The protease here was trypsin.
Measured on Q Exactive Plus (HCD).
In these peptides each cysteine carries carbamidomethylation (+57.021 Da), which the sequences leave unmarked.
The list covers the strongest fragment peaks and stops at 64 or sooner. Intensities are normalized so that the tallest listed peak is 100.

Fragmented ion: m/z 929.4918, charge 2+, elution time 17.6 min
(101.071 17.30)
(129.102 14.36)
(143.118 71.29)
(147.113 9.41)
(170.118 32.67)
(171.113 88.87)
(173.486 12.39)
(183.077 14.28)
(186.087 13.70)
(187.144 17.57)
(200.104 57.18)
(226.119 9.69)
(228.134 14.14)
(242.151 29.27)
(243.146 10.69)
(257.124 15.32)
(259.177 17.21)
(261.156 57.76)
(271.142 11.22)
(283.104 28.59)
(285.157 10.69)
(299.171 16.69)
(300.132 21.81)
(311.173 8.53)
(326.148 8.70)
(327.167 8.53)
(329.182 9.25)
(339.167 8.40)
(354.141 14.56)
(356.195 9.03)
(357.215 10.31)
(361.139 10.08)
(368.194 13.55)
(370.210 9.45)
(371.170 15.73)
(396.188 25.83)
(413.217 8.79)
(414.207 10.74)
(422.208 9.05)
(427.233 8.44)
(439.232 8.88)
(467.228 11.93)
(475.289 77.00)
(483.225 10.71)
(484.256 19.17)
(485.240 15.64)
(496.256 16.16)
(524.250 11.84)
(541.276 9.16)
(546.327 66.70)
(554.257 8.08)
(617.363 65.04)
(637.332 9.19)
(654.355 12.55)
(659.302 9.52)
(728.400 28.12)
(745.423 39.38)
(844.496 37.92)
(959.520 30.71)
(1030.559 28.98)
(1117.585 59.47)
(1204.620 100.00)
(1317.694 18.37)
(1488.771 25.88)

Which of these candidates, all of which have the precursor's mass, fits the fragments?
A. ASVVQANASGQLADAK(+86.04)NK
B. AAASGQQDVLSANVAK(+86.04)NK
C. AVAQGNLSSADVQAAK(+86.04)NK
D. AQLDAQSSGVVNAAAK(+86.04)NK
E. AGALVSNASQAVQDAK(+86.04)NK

Pick C, AVAQGNLSSADVQAAK(+86.04)NK. Tally of matched b and y ions: 7 for A, 4 for B, 19 for C, 6 for D and 6 for E.

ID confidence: good, 90%
Peaks accounted for: y(1) +K = 147.113; y(2) +N = 261.156; y(3) +K(+86.04) = 475.289; y(4) +A = 546.327; y(5) +A = 617.363; y(6) +Q = 745.423; y(7) +V = 844.496; y(8) +D = 959.520; y(9) +A = 1030.559; y(10) +S = 1117.585; y(11) +S = 1204.620; y(12) +L = 1317.694; y(14) +GN = 1488.771; b(2) +AV = 171.113; b(3) +A = 242.151; b(4) +Q = 370.210; b(5) +G = 427.233; b(6) +N = 541.276; b(7) +L = 654.355; y(1)-H2O = 129.102; y(2)-H2O = 243.146; y(6)-NH3 = 728.400; b(6)-NH3 = 524.250; b(7)-NH3 = 637.332; a(2) = 143.118; int. QG = 186.087; int. AQ = 200.104; int. NL = 228.134; int. AQG = 257.124; int. QAA = 271.142; int. GNL = 285.157; int. VAQ = 299.171; int. QGN = 300.132; int. K(+86.04)N = 329.182; int. VAQG = 356.195; int. AAK(+86.04) = 357.215; int. SSAD = 361.139; int. AQGN = 371.170; int. QGNL = 413.217; Q immonium = 101.071